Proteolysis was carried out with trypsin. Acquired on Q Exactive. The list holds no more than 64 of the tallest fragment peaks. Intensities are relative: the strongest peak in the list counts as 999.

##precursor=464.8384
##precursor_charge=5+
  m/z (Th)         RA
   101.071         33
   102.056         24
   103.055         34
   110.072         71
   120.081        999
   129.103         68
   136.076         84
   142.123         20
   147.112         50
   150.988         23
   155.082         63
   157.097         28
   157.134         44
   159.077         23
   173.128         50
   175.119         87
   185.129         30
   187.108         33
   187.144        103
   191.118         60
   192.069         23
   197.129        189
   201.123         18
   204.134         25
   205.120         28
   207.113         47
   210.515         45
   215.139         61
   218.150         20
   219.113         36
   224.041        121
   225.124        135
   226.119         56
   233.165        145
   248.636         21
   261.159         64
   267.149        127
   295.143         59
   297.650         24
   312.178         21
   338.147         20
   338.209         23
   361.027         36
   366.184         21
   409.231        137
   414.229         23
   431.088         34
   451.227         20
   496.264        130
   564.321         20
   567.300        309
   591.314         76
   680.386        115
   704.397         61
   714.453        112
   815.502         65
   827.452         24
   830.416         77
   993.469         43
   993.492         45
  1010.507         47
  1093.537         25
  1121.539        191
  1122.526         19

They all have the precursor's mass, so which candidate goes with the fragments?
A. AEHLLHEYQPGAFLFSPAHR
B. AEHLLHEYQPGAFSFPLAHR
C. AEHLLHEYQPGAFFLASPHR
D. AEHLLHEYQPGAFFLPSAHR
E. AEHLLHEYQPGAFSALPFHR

AEHLLHEYQPGAFFLASPHR, labeled C.

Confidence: 99%
Identified fragments: {"101.071": "Q immonium", "102.056": "E immonium", "110.072": "H immonium", "120.081": "F immonium", "136.076": "Y immonium", "155.082": "PG internal", "157.134": "LA-CO internal", "159.077": "AS internal", "175.119": "y1", "185.129": "LA internal", "191.118": "AF-CO internal", "205.120": "y3++", "219.113": "AF internal", "226.119": "b4++", "233.165": "FL-CO internal", "248.636": "y4++", "261.159": "FL internal", "267.149": "FF-CO internal", "295.143": "FF internal", "312.178": "y2", "338.147": "b3", "366.184": "AFF internal", "409.231": "y3", "414.229": "y7++", "451.227": "b4", "496.264": "y4", "564.321": "b5", "567.300": "y5", "591.314": "y11-H2O++", "680.386": "y6", "827.452": "y7", "830.416": "b7", "1093.537": "a9", "1121.539": "b9"}